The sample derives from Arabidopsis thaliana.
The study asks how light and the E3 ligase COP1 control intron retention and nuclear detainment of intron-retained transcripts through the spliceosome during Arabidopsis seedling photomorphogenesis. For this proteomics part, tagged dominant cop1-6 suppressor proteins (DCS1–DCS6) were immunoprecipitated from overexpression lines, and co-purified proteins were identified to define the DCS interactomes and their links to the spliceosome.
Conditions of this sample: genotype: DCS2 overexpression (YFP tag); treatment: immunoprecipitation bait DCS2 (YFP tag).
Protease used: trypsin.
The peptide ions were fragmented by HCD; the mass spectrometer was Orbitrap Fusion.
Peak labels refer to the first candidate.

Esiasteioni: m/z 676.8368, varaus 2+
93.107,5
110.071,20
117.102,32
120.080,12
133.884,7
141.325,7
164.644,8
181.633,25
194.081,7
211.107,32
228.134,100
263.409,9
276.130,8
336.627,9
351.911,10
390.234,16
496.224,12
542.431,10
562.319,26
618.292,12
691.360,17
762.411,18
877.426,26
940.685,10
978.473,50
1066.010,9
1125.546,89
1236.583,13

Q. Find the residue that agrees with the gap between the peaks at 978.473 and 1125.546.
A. A residue mass of 147.068, that of phenylalanine (F), matches the observed gap of 147.073.

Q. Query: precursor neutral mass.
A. Neutral mass = 2 × (m/z − 1.00728) = 1351.659 Da.

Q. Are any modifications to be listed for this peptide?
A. No reportable modification.

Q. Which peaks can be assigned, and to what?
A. y4 = 390.23, y6 +TA = 562.32, y7 +E = 691.36, y9 +DA = 877.43, y10 +T = 978.47, y11 +F = 1125.55, b2 +VQ = 228.13, y12-NH3 = 1236.58, y12-H2O++ = 618.29, b2-NH3 = 211.11, imm. F = 120.08

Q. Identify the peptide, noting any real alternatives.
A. VQFTDAETATAAK
ID confidence: 0.99

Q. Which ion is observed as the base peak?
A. The ion observed at m/z 228.134 is b2. It represents the first 2 residues (VQ), charge 1+.

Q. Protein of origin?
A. Polypyrimidine tract-binding protein homolog 2 (At5g53180, Q9FGL9), residues 156 to 168 (shared; other genes: 4).

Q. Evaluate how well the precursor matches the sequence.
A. Compared with the calculated m/z (676.8383), the error amounts to -2.2 ppm.

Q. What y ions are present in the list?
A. y4, y6, y7, y9, y10 and y11.